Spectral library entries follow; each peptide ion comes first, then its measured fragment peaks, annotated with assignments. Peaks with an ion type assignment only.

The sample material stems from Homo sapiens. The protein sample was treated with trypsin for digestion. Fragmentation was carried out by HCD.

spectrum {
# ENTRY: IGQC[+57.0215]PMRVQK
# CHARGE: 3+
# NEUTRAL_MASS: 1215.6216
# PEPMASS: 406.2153
101.071  17.5 "immonium Q"
104.053  26.2 "immonium M"
129.102  45.6 "y(1)-H2O"
130.086  33.9 "y(1)-NH3"
133.043  37.3 "immonium C(cam)"
143.118  12.8 "a(2)"
147.113  49.6 "y(1)"
171.113  12.2 "b(2)"
186.087  54.2 "int. GQ"
346.118  20.1 "int. GQC[+57.0215]"
379.722  20.3 "y(6)++"
459.736  33.3 "y(7)++"
515.255  16.1 "y(8)-NH3++"
552.277  45.9 "y(9)++"
741.413  15.0 "y(6)-NH3"
758.435  100.0 "y(6)"
918.465  41.7 "y(7)"
}
Estimated confidence: 99%

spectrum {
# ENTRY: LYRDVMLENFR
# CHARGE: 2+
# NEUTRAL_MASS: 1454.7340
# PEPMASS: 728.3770
120.081  49.4 "immonium F"
136.076  28.7 "immonium Y"
158.093  12.5 "y(1)-NH3"
175.119  78.2 "y(1)"
249.160  37.7 "a(2)"
305.161  24.5 "y(2)-NH3"
322.188  12.3 "y(2)"
419.204  11.2 "y(3)-NH3"
433.255  13.8 "b(3)"
436.230  52.4 "y(3)"
548.284  32.0 "b(4)"
678.354  13.1 "y(5)"
719.370  82.5 "precursor-H2O++"
719.867  100.0 "precursor-NH3++"
778.393  12.4 "b(6)"
809.400  41.9 "y(6)"
891.475  28.5 "b(7)"
908.475  43.3 "y(7)"
1020.520  72.6 "b(8)"
1023.490  55.5 "y(8)"
1134.560  25.9 "b(9)"
1162.562  23.9 "y(9)-NH3"
1253.629  11.5 "a(10)"
1281.626  27.7 "b(10)"
}
Estimated confidence: 99%

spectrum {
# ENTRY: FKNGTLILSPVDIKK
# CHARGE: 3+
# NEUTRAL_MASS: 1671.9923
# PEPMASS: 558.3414
120.082  20.0 "immonium F"
129.103  72.2 "y(1)-H2O"
147.113  13.4 "y(1)"
201.124  13.3 "int. LS"
227.176  8.1 "int. LI"
275.210  15.3 "y(2)"
276.172  9.4 "b(2)"
312.157  25.5 "int. PVD"
350.225  38.3 "y(6)++"
388.293  19.7 "y(3)"
393.741  30.5 "y(7)++"
397.247  11.2 "int. LSPV"
399.187  12.5 "int. SPVD"
425.238  14.6 "int. PVDI"
503.321  16.9 "y(4)"
553.338  9.7 "int. PVDIK"
602.395  15.1 "y(5)"
643.360  17.1 "b(12)++"
661.370  53.3 "b(6)"
699.443  100.0 "y(6)"
756.447  9.7 "b(7)-H2O"
757.429  14.2 "b(7)-NH3"
774.454  47.3 "b(7)"
786.475  71.0 "y(7)"
899.561  48.3 "y(8)"
}
Estimated confidence: 99%